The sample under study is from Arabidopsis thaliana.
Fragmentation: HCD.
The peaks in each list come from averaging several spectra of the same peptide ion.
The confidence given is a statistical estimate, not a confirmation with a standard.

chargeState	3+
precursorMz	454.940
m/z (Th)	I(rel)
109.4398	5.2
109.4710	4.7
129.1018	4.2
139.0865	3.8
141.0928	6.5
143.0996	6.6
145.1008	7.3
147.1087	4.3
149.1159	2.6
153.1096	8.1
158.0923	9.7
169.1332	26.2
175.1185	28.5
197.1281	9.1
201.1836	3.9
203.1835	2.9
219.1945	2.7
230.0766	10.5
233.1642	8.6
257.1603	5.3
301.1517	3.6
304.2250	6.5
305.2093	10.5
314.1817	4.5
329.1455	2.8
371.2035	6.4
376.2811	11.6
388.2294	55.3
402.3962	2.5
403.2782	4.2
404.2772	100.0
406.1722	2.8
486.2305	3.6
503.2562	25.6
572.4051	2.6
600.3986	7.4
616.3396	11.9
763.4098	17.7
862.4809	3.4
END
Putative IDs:
* [iTRAQ8plex]-VPVFLDGGVR (confidence 99%)
Modifications: an iTRAQ 8-plex tag on the N-terminus
Molecular formula: C56[13C]7H103N16[15N]O16
Monoisotopic mass: 1361.7974 Da
Residues the ladder does not order: G7-V9
Fragment matches:
158.0923 y1-NH3
169.1332 int PV-CO
175.1185 y1
197.1281 int PV
230.0766 int DGG
257.1603 y2-NH3
305.2093 tag ion
314.1817 y3-NH3
329.1455 int DGGV
371.2035 y4-NH3
376.2811 a1
388.2294 y4
404.2772 b1
486.2305 y5-NH3
503.2562 y5
572.4051 a3
600.3986 b3
616.3396 y6
763.4098 y7
862.4809 y8